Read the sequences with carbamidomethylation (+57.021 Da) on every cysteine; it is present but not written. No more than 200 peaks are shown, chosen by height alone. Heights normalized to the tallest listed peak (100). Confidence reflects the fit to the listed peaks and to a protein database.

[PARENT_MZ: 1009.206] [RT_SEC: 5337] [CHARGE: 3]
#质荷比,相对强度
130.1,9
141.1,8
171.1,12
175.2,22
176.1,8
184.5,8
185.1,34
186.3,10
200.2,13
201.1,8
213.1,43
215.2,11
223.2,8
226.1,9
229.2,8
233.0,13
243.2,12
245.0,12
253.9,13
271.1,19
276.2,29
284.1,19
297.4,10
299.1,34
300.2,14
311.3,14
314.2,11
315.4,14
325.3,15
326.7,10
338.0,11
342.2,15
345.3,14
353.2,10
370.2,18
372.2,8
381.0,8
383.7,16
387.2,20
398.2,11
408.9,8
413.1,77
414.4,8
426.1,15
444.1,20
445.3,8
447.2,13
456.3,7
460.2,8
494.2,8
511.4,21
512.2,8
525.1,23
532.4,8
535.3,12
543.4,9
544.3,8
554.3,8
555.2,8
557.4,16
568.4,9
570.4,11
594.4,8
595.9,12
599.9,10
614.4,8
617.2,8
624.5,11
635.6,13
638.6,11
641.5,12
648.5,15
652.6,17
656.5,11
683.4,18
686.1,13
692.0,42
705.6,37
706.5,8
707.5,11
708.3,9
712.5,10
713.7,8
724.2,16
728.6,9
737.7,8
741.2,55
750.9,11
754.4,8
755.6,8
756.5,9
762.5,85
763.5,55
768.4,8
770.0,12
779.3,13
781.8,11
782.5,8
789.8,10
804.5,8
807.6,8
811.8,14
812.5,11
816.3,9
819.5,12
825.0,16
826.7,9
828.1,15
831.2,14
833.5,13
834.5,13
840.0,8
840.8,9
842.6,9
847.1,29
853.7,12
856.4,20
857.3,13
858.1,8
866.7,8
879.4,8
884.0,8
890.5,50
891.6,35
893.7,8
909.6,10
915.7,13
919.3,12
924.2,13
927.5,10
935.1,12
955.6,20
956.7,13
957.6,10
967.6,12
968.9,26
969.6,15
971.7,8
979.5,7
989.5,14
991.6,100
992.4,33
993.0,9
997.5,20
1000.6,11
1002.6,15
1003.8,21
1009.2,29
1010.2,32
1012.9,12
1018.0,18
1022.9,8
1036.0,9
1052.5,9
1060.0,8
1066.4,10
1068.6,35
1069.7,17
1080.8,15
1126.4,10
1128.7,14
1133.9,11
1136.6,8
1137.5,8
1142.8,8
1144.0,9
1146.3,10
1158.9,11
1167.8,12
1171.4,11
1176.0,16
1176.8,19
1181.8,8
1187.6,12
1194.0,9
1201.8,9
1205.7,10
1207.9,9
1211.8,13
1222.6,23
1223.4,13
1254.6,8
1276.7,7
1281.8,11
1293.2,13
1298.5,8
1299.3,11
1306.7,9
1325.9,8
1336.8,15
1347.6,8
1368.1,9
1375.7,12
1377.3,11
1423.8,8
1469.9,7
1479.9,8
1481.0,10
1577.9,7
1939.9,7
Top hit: IVAEPMSQVLGQQVVIENVTGAGGTTGITR, very high
Chemical formula: C129H221N37O44S; Theoretical neutral mass: 3024.5914 Da; Matched intensity: 30%; Bonds covered: 19 of 29; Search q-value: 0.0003; Measured neutral mass: 3024.596 Da; Order taken from the database: I1-V2, A3-E4, P5-M6, G11-V14, E17-N18, T25-I28
Fragment assignments: 175.2: y1, 185.1: a2, 213.1: b2, 276.2: y2, 413.1: b4, 641.5: b6, 648.5: y6, 705.6: y7, 706.5: y7 13C, 724.2: y15^2+, 728.6: b7, 741.2: b14^2+, 762.5: y8, 833.5: y9, 847.1: b16^2+, 856.4: b8, 857.3: b8 13C, 890.5: y10, 891.6: y10 13C, 955.6: b9, 956.7: b9 13C, 968.9: b18^2+, 979.5: y20^2+, 991.6: y11, 992.4: y11 13C, 1018.0: b19^2+, 1036.0: y21^2+, 1068.6: b10 or b20^2+, 1375.7: b28^2+, 1481.0: b14

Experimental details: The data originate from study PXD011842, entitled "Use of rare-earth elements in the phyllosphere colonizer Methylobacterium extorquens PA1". The sample was sourced from Methylorubrum extorquens PA1. Conditions of this sample: strain: PA1; material: bacterial cells. enzyme=trypsin. Which instrument and fragmentation? Orbitrap Fusion and HCD. Fragments were measured at unit resolution, so match them within 0.5 m/z.